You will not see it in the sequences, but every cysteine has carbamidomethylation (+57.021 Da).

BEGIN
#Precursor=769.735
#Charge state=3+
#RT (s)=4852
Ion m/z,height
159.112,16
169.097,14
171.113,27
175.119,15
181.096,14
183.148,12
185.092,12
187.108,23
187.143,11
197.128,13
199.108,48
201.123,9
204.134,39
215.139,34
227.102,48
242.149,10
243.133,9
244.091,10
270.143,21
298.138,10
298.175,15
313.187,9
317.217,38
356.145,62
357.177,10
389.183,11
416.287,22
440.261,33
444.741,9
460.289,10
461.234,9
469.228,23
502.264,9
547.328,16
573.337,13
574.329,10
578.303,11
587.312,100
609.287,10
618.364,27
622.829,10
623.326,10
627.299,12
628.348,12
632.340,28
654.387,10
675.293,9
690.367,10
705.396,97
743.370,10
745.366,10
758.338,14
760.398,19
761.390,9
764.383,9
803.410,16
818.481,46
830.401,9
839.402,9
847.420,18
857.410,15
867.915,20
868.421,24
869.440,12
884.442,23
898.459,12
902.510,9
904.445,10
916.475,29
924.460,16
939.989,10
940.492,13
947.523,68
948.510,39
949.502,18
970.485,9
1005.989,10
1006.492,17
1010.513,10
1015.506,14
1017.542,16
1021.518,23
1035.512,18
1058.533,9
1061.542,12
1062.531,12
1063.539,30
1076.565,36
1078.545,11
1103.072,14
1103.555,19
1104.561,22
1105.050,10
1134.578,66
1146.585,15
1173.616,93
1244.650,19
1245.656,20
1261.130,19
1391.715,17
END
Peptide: VSTSQGDKIFAPEEISAMVLGK
Confidence in the match: 99%
Monoisotopic mass: 2306.1828 Da
Share of listed intensity explained: 60%
Bonds covered: 16 of 21
Source protein: Delta-aminolevulinic acid dehydratase (100120866, A0A7M7G5S9)
Organism: Nasonia vitripennis
Neutral mass: 2306.183 Da
Fragment ions:
y11^2 587.31
y7 705.40
y11 1173.62
y9 947.52
b11 1134.58
int PEE 356.15
int PE 227.10
int PE-CO 199.11
y8 818.48
y2 204.13
y3 317.22
y10 1076.57
int EI-CO 215.14
b10 1063.54
b9 916.48
int LG 171.11
y6 618.36
int PEEI 469.23
b2 187.11
y4 416.29
y21^2 1104.56
b3-H2O 270.14
y12+i 1245.66
y12 1244.65
y13 1391.72
y3^2 159.11
y5 547.33
b2-H2O 169.10
b9-H2O 898.46
int PEEISA 627.30
y11-H2O^2 578.30
int SAMV 389.18
b14^2 745.37
int KIFA 460.29
b4-H2O 357.18
y12^2+i 623.33
y12^2 622.83
int APE 298.14
y19^2 1010.51
int EI 243.13
b7 675.29
int IS 201.12

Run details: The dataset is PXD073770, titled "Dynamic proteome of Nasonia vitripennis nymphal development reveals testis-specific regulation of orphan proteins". The sample was sourced from Nasonia vitripennis. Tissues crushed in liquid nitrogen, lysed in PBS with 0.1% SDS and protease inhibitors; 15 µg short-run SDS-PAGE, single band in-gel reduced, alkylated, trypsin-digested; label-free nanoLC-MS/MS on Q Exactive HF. Enzyme used for proteolysis: trypsin. The peptides were measured on Q Exactive HF.